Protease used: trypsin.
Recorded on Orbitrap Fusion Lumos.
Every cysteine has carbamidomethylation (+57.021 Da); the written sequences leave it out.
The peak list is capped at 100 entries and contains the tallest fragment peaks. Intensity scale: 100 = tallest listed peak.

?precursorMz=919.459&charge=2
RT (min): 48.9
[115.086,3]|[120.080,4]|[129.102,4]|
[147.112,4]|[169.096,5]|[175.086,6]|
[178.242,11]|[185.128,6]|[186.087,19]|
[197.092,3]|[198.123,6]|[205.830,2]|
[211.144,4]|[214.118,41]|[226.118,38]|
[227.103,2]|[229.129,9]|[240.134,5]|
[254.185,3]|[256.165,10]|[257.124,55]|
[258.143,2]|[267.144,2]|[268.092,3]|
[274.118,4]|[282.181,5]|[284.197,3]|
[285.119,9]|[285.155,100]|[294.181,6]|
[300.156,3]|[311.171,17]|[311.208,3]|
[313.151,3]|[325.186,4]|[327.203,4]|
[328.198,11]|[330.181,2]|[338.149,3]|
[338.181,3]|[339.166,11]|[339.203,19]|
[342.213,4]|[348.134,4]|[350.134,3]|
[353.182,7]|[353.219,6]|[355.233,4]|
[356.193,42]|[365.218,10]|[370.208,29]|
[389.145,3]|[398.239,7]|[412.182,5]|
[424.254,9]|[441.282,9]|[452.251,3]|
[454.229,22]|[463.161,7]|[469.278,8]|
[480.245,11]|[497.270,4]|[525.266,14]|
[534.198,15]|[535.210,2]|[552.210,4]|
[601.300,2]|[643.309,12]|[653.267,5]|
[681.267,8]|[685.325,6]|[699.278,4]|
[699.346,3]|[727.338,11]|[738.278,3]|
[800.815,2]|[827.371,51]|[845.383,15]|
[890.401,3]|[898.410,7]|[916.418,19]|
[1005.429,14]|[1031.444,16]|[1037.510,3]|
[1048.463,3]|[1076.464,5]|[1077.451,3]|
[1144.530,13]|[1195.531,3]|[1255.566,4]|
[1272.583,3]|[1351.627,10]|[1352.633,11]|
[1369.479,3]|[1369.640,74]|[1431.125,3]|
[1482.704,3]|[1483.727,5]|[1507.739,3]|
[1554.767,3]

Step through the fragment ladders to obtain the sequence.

Since the precursor at m/z 919.459 has charge 2+, its neutral mass is 1836.903 Da.

y series, reading in from the C-terminus, initial value water plus a proton (19.018):
y1 147.112: +128.094 = K
y2 294.181: +147.069 = F
y3 365.218: +71.037 = A
y4 480.245: +115.027 = D
y5 643.309: +163.064 = Y
y(n) 845.383: +202.074 = a gap (could be A + M, or D + S, in either order)
y(n) 916.418: +71.035 = A
y(n) 1031.444: +115.026 = D
y(n) 1144.530: +113.086 = L/I
y(n) 1272.583: +128.053 = Q
y(n) 1369.640: +97.057 = P
Last y ion to whole peptide (MH+): 468.27 = an open gap

For the b series, read from the N-terminus and start from a proton (1.007):
b2 214.118: +213.111 = a gap (could be G + R, or N + V, in either order)
b3 285.155: +71.037 = A
b4 356.193: +71.038 = A
b5 469.278: +113.085 = L/I

Result: <gap 213.111>AALPQLDA<gap 202.074>YDAFK, incomplete where a mass is shown. Any L could be I.

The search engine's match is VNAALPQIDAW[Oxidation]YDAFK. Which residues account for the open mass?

The gap of 213.111 is VN, calculated 213.111.
The gap of 202.074 is W[Oxidation], calculated 202.074.
Peptide mass: 1836.905 Da (calculated).

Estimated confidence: very likely, 90%
Assigned peaks: 285.155: b3, 1369.640: y11, 257.124: int(NAA), 827.371: y6-H2O, 356.193: b4, 214.118: b2, 226.118: int(PQ), 370.208: int(NAAL), 454.229: int(PQID), 339.203: int(LPQ), 916.418: y7, 186.087: int(NA), 1031.444: y8, 845.383: y6, 525.266: int(PQIDA), 1144.530: y9, 643.309: y5, 1352.633: y11-H2O isotope, 727.338: int(PQIDAW[Oxidation]), 480.245: y4, 339.166: b4-NH3, 328.198: a4, 256.165: int(AAL), 365.218: y3, 1351.627: y11-H2O, 441.282: a5, 469.278: b5, 898.410: y7-H2O, 185.128: int(AL), 685.325: y11^2+, 294.181: y2, 198.123: int(PQ-CO), 353.219: int(AALP), 282.181: int(ALP), 120.080: immonium F, 147.112: y1, 1255.566: y10-NH3, 129.102: y1-H2O, 211.144: int(LP), 274.118: int(AW[Oxidation]), 552.210: int(DAW[Oxidation]Y), 452.251: b5-NH3, 338.181: b4-H2O, 389.145: int(DAW[Oxidation]), 197.092: b2-NH3, 350.134: int(YDA), 1272.583: y10, 300.156: int(IDA), 267.144: b3-H2O